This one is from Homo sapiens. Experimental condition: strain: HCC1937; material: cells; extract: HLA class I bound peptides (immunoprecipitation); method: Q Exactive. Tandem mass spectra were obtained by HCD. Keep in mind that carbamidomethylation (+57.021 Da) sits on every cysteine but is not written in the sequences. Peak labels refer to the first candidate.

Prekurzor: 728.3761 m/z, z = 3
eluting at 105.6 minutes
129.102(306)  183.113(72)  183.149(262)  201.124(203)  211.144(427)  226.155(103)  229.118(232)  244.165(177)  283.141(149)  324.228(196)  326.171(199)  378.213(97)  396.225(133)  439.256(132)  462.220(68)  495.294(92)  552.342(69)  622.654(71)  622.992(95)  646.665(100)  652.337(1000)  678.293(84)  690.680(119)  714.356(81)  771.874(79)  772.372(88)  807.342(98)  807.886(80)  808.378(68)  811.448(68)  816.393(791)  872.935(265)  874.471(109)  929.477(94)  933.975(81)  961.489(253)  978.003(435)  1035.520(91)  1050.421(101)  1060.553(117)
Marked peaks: PL-CO internal 183.149, a2 201.124, PL internal 211.144, PK internal 226.155, b2 229.118, PLL internal 324.228, b3 326.171, b4 439.256, y4 462.220, b5 552.342, y17^3 652.337, y6 678.293, y18^3 690.680, y7 807.342, y14-NH3^2 807.886, y14^2 816.393, y15^2 872.935, y16^2 929.477, y17^2 978.003, y18^2 1035.520, y9 1050.421
Sequence: IDPLLPKEVKNEESEKEDA
Confidence in the match: 0.99
Mods: none
Precursor error: +2.7 ppm
Intensity explained: 69%
Bond coverage: 9 of 18
Organism: Homo sapiens
Measured neutral mass: 2182.106 Da